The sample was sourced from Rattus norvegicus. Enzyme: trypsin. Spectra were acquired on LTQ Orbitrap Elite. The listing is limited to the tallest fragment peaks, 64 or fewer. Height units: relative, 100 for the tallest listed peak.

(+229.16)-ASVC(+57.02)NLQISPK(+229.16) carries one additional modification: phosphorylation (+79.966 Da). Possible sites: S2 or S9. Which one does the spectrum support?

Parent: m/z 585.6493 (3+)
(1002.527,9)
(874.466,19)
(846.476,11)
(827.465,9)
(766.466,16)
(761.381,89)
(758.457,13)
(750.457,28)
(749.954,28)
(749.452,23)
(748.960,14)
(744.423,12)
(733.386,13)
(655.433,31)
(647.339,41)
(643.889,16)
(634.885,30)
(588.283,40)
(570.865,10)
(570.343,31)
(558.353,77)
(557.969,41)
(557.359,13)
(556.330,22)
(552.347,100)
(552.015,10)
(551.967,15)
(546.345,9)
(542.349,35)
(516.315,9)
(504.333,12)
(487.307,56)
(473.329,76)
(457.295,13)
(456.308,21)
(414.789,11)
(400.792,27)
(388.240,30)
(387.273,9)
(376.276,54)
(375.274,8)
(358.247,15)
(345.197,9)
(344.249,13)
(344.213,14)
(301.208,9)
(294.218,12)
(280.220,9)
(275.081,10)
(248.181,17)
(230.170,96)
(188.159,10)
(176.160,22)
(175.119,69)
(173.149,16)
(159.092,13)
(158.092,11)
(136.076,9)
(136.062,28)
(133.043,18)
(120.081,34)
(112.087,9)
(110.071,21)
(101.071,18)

b3 at 487.307, b4 at 647.339 and b5 at 761.381 can be matched with the modification on S9, but not with it on S2. The modification is located at S9, i.e. (+229.16)-ASVC(+57.02)NLQIS(+79.97)PK(+229.16).

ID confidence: firm
Interpreted peaks:
  376.276 y1 +K(+229.16)
  473.329 y2 +P
  301.208 b1 +(+229.16)-A
  388.240 b2 +S
  487.307 b3 +V
  647.339 b4 +C(+57.02)
  761.381 b5 +N
  874.466 b6 +L
  1002.527 b7 +Q
  542.349 y3-H3PO4
  655.433 y4-H3PO4
  733.386 a5
  846.476 a6
  101.071 imm Q
  133.043 imm C(cam)
  230.170 tag ion